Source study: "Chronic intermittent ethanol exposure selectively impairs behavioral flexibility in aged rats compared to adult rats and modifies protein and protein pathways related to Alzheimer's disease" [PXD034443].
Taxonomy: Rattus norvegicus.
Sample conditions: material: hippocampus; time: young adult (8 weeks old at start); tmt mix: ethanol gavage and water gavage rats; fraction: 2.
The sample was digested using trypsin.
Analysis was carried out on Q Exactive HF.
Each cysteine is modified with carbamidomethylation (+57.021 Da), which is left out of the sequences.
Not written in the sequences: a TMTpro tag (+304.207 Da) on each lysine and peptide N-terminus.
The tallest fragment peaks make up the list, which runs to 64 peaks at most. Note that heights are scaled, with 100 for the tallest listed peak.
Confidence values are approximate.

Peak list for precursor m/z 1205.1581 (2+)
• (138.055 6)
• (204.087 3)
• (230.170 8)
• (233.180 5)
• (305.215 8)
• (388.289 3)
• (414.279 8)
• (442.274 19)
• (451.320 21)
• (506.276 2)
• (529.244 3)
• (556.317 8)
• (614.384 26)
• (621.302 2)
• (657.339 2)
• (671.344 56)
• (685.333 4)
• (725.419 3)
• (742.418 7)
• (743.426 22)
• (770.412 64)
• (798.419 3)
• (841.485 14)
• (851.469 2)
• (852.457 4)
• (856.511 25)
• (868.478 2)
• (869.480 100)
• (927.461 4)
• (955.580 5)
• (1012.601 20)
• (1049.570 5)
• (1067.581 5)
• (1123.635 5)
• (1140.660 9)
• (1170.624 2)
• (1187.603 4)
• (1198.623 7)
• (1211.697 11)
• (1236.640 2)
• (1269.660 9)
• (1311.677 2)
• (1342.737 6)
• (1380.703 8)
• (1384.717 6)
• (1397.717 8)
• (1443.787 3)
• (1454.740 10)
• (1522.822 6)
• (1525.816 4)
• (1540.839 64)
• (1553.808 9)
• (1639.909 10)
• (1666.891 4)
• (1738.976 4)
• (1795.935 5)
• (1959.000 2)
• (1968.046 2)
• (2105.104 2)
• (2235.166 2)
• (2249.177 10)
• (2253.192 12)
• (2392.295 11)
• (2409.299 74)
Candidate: HNDVVPTMAQGVIEYK, weak, 60%; HNDVVPTMAQGVLEYK, weak, 40%
Ion assignments (first sequence):
* 869.480 = b5
* 2409.299 = parent
* 770.412 = b4
* 1540.839 = y11
* 671.344 = b3
* 614.384 = y2
* 856.511 = y4
* 743.426 = y3
* 451.320 = y1
* 1012.601 = y6
* 442.274 = b1
* 841.485 = a5
* 1211.697 = y8
* 1639.909 = y12
* 1454.740 = b11
* 1140.660 = y7
* 1269.660 = b9
* 1553.808 = b12
* 556.317 = b2
* 1380.703 = b10-NH3
* 1397.717 = b10
* 414.279 = a1
* 305.215 = cleaved tag
* 1198.623 = b8
* 742.418 = a4
* 1342.737 = y9
* 1522.822 = y11-H2O
* 1795.935 = b14
* 1067.581 = b7
* 955.580 = y5
* 1123.635 = y7-NH3
* 1049.570 = b7-H2O
* 1666.891 = b13
* 1738.976 = y13
* 852.457 = b5-NH3
* 1525.816 = a12
* 725.419 = y3-H2O
* 1443.787 = y10
* 529.244 = int(PTMAQ)
* 1968.046 = y15
* 1959.000 = b15
* 1170.624 = a8
* 851.469 = b5-H2O